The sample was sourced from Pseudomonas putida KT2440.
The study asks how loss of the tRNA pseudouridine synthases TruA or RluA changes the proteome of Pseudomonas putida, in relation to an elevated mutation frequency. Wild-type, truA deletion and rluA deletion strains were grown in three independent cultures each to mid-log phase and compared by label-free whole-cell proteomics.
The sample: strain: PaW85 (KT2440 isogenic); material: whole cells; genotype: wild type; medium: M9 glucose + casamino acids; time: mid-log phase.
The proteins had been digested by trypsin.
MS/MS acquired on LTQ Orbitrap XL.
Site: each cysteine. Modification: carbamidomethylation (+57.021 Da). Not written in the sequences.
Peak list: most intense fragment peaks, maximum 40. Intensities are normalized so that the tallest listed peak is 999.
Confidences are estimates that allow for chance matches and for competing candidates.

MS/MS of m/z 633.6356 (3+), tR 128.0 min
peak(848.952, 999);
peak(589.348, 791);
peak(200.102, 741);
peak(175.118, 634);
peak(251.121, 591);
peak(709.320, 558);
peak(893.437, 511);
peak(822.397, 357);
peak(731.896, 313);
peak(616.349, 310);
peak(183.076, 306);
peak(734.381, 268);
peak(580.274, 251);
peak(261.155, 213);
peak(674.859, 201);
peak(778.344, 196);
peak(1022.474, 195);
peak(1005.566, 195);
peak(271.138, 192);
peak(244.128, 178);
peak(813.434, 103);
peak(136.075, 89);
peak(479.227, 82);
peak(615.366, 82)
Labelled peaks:
ion	m/z
y2	261.155
y4	479.227
y5	580.274
y6	709.320
y7	822.397
y8	893.437
y9	1022.474
b7	778.344
y2-NH3	244.128
a2	251.121
Best hit: MFGKGEQVEALETSMNK - 99%
Mods: none
Formula: C80H131N21O28S2
Calculated monoisotopic mass: 1897.8914 Da
Error: -3.4 ppm
Share of listed intensity explained: 37%
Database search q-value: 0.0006
Protein match: DUF4197 domain-containing protein (PP_1518, Q88MQ2)
Position in protein: 82-98
Species: Pseudomonas putida
Order not shown by the fragments: M1-Q7, S14-M15, N16-K17